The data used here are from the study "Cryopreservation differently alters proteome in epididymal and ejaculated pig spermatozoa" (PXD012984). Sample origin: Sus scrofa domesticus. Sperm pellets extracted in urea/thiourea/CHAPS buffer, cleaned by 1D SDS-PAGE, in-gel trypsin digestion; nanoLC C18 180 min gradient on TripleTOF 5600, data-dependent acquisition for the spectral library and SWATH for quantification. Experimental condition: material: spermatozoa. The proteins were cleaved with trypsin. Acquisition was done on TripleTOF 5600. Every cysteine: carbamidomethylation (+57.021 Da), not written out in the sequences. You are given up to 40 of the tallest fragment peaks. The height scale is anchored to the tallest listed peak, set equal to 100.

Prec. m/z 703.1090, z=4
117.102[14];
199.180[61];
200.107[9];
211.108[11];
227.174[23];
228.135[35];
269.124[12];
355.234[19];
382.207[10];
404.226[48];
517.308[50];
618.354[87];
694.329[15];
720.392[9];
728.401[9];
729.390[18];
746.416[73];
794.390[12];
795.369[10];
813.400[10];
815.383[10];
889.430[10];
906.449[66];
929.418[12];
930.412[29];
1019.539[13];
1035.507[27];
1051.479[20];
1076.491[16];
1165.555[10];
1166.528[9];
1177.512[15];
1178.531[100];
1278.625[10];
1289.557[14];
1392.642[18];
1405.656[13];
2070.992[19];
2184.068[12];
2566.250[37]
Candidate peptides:
- IIQASLNPSDHKLDEELCQTLTQR, probability 0.90
Molecular formula: C118H197N35O42S
Calculated monoisotopic mass: 2808.4076 Da
Intensity explained: 61%
Bond coverage: 11 of 23
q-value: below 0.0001
Stretches of unproven order: A4-L6, P8-L13, D14-E16, T22-R24
Peak assignments:
404.226 y3
517.308 y4
618.354 y5
746.416 y6
906.449 y7
1019.539 y8
1392.642 y11
1035.507 y17^2
2184.068 y18
227.174 b2
355.234 b3
728.401 y6-H2O
729.390 y6-NH3
889.430 y7-NH3
2566.250 y22-NH3
199.180 a2
228.135 LN internal